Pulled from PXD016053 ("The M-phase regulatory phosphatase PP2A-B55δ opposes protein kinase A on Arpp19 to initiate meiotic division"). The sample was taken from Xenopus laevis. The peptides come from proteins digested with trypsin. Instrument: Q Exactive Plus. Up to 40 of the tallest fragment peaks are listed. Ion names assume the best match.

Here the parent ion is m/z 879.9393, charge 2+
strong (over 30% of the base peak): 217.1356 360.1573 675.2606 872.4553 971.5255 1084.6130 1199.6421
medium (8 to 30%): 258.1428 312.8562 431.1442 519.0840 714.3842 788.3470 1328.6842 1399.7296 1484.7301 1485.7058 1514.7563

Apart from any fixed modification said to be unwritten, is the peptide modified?
None.

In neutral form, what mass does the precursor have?
Take the m/z, subtract 1.00728, multiply what remains by 2, and you get 1757.864 Da.

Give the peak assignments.
a2+ at 217.1356; y2-NH3+ at 258.1428; b3+ at 360.1573; int DAED at 431.1442; b6+ at 675.2606; y6+ at 714.3842; b7+ at 788.3470; y8+ at 872.4553; y9+ at 971.5255; y10+ at 1084.6130; y11+ at 1199.6421; y12+ at 1328.6842; y13+ at 1399.7296; b14+ at 1484.7301; y14+ at 1514.7563

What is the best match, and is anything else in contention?
* MLDAEDIVGTARPDQK (0.99)

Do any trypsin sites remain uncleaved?
No, none.

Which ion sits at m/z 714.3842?
That peak, m/z 714.3842, is y6+: the last 6 residues (ARPDQK), charge 1+.

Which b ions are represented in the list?
b3, b6, b7 and b14.

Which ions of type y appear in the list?
y6, y8, y9, y10, y11, y12, y13 and y14.